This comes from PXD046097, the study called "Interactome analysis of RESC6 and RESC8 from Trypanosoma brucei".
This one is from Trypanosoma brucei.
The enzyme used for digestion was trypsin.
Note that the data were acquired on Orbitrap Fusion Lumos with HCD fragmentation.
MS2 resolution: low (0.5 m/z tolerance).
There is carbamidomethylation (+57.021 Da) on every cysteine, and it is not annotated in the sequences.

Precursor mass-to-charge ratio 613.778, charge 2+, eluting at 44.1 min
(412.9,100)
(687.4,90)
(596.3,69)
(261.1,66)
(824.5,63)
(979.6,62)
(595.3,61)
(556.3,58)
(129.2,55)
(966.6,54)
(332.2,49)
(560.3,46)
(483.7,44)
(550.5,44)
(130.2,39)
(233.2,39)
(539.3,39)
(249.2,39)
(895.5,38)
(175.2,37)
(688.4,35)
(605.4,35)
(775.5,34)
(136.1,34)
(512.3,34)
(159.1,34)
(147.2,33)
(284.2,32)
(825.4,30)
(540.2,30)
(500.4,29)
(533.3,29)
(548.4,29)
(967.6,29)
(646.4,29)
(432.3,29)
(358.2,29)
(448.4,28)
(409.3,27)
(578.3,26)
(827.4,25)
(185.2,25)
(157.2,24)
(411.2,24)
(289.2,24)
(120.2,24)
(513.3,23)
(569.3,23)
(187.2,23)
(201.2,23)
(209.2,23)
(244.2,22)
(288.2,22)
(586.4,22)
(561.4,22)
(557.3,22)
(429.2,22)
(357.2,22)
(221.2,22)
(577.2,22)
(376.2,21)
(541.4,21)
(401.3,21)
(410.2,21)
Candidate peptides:
1. MEAAHMFFSR (almost certain)
Elemental formula: C54H79N15O14S2
Monoisotopic mass: 1225.5372 Da
Bond coverage: 8 of 9
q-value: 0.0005
Taxon: Trypanosoma brucei
Residues whose order the peaks leave open: F8-S9
Labelled peaks:
(412.9,100) [y6++]
(687.4,90) [y5]
(596.3,69) [unassigned]
(261.1,66) [b2]
(824.5,63) [y6]
(979.6,62) [unassigned]
(595.3,61) [unassigned]
(556.3,58) [y4]
(129.2,55) [unassigned]
(966.6,54) [y8]
(332.2,49) [b3]
(560.3,46) [unassigned]
(483.7,44) [unassigned]
(550.5,44) [unassigned]
(130.2,39) [unassigned]
(233.2,39) [a2]
(539.3,39) [unassigned]
(249.2,39) [unassigned]
(895.5,38) [y7]
(175.2,37) [y1]
(688.4,35) [y5 M+1]
(605.4,35) [unassigned]
(775.5,34) [unassigned]
(136.1,34) [unassigned]
(512.3,34) [unassigned]
(159.1,34) [unassigned]
(147.2,33) [unassigned]
(284.2,32) [unassigned]
(825.4,30) [y6 M+1]
(540.2,30) [unassigned]
(500.4,29) [unassigned]
(533.3,29) [unassigned]
(548.4,29) [y9++]
(967.6,29) [y8 M+1]
(646.4,29) [unassigned]
(432.3,29) [unassigned]
(358.2,29) [unassigned]
(448.4,28) [y7++]
(409.3,27) [y3]
(578.3,26) [unassigned]
(827.4,25) [unassigned]
(185.2,25) [unassigned]
(157.2,24) [y1-H2O]
(411.2,24) [unassigned]
(289.2,24) [unassigned]
(120.2,24) [F immonium]
(513.3,23) [unassigned]
(569.3,23) [unassigned]
(187.2,23) [unassigned]
(201.2,23) [unassigned]
(209.2,23) [unassigned]
(244.2,22) [y2-H2O]
(288.2,22) [unassigned]
(586.4,22) [unassigned]
(561.4,22) [unassigned]
(557.3,22) [y4 M+1]
(429.2,22) [unassigned]
(357.2,22) [unassigned]
(221.2,22) [unassigned]
(577.2,22) [unassigned]
(376.2,21) [unassigned]
(541.4,21) [unassigned]
(401.3,21) [unassigned]
(410.2,21) [unassigned]